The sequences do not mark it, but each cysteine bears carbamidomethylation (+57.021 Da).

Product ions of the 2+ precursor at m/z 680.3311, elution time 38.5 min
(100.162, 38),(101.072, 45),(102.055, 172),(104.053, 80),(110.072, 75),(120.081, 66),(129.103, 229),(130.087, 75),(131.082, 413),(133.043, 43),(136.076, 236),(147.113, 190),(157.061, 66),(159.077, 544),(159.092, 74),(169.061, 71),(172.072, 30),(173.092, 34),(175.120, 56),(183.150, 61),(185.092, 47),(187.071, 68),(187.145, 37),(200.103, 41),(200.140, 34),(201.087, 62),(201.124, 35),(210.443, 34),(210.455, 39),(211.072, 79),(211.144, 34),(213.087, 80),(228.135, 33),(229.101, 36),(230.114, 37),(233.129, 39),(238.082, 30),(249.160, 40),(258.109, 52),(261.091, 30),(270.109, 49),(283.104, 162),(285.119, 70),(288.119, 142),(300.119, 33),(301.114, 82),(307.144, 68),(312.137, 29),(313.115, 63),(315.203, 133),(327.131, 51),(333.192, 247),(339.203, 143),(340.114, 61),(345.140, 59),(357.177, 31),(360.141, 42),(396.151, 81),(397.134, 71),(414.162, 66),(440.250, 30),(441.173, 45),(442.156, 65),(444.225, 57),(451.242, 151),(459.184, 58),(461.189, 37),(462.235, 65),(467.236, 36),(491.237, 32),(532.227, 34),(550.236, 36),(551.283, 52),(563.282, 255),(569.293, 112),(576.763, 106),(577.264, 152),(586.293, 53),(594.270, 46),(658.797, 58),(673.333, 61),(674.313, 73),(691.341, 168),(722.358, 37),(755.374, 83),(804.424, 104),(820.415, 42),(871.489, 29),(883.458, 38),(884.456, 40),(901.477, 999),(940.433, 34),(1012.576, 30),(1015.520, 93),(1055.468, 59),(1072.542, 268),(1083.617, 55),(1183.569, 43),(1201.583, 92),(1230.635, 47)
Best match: SAEGNPLQTEWK, probability 0.99
Molecular formula: C59H90N16O21; Theoretical neutral mass: 1358.6466 Da; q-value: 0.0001; Source protein: Uncharacterized protein LOC116305851 isoform X1 (LOC116305851, A0A6P8IWC8); Position in protein: 250-261; Precursor neutral mass: 1358.648 Da; Peptide ends: one end was not made by the enzyme
Labelled peaks: 101.072 Q immonium, 102.055 E immonium, 129.103 y1-H2O, 130.087 y1-NH3, 131.082 a2, 147.113 y1, 159.077 b2, 159.092 W immonium, 169.061 int EG-H2O, 172.072 int GN, 173.092 int AE-CO, 183.150 int PL-CO, 187.071 int EG, 201.087 int AE, 211.144 int PL, 230.114 int QT, 258.109 int AEG, 270.109 b3-H2O, 283.104 int EGN-H2O, 288.119 b3, 301.114 int EGN, 327.131 b4-H2O, 333.192 y2, 339.203 int PLQ, 345.140 b4, 440.250 int PLQT, 441.173 b5-H2O, 442.156 b5-NH3, 444.225 y3-H2O, 451.242 y7++, 459.184 b5, 462.235 y3, 563.282 y4, 569.293 int PLQTE, 673.333 y5-H2O, 674.313 y5-NH3, 691.341 y5, 755.374 int PLQTEW, 804.424 y6, 883.458 y7-H2O, 884.456 y7-NH3, 901.477 y7, 1015.520 y8, 1072.542 y9, 1183.569 y10-H2O, 1201.583 y10

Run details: Source species: Actinia fragacea. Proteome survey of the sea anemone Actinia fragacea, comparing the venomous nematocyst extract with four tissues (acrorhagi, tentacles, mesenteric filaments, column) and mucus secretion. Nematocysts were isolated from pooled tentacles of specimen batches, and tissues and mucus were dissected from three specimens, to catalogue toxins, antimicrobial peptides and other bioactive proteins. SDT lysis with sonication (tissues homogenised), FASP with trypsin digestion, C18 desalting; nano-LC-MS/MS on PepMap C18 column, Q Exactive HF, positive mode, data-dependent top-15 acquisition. Peptides were produced with trypsin as the protease. Acquisition: HCD on Q Exactive HF.